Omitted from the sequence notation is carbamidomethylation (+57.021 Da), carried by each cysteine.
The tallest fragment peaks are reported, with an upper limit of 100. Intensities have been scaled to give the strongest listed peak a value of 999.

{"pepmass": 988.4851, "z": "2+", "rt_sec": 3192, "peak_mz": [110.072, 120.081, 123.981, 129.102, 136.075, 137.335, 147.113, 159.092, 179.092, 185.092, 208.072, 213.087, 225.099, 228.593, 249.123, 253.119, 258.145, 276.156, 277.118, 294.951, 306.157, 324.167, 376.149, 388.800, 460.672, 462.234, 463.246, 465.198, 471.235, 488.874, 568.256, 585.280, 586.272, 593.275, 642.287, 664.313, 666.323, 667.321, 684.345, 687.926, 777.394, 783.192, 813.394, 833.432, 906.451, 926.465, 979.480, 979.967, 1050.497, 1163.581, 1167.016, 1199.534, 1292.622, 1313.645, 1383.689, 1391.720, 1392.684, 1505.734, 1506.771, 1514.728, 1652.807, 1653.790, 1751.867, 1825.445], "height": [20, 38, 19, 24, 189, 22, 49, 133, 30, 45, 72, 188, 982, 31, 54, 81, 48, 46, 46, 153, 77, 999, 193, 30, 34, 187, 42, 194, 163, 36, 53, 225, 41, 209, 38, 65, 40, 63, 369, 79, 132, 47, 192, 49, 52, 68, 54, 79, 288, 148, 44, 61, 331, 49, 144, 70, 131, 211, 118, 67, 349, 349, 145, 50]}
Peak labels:
110.072	imm H
120.081	imm F
129.102	y1-H2O
147.113	y1
159.092	imm W
225.099	b2
258.145	y2-H2O
276.156	y2
306.157	b3-H2O
324.167	b3
462.234	y3
471.235	b4
568.256	b5-NH3
585.280	b5
593.275	y4
664.313	y5
667.321	b6-NH3
684.345	b6
777.394	y6
813.394	b7
906.451	y7
926.465	b8
979.480	parent-H2O^2+
979.967	parent-NH3^2+
1050.497	y9
1163.581	y10
1292.622	y11
1383.689	b13
1505.734	y13
1514.728	b14
1652.807	y14
1751.867	y15
Possible sequences:
1) SHVFNVELGSELAMWEK, probability 99%
Elemental formula: C89H134N22O27S; Matched intensity: 70%; Backbone bonds with an ion: 14 of 16

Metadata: The sample was prepared from Homo sapiens. Protease used: trypsin. Acquired with HCD fragmentation.